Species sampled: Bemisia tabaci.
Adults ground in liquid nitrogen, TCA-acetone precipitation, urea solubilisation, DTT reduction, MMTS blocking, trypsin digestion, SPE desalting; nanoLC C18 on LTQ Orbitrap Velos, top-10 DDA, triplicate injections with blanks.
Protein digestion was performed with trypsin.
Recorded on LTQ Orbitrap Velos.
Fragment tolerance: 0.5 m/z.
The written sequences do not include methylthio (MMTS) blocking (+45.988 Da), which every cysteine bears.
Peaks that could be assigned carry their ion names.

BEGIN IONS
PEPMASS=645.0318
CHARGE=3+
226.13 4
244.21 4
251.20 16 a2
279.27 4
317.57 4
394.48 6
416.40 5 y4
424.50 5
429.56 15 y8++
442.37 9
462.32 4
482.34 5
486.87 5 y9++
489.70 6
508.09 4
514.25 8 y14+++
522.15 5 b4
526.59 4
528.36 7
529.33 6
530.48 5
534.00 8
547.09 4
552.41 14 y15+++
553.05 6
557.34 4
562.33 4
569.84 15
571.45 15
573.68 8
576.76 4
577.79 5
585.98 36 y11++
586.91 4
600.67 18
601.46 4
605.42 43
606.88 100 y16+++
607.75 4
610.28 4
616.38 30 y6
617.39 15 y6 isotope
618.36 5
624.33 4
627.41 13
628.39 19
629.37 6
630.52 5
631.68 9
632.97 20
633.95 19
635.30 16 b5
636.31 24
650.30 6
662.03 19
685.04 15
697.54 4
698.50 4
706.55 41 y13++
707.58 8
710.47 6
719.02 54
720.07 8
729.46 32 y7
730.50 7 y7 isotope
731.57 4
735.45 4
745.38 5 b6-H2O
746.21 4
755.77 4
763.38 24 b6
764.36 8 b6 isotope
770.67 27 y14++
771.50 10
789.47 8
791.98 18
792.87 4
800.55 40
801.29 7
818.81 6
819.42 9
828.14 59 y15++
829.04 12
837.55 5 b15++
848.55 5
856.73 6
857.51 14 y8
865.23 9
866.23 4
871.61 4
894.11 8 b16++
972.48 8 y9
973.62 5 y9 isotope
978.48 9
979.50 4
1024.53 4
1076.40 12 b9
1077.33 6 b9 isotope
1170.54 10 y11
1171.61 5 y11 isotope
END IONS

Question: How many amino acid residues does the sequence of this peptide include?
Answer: Length: 17 residues.

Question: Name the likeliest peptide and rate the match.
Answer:
* DYDKIQPTDKISLVGLK (confidence 0.90)

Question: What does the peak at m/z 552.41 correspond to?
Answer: The ion y15+++ accounts for m/z 552.41: the last 15 residues (DKIQPTDKISLVGLK), charge 3+.

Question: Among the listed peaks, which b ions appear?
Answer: b4, b5, b6, b9, b15 and b16.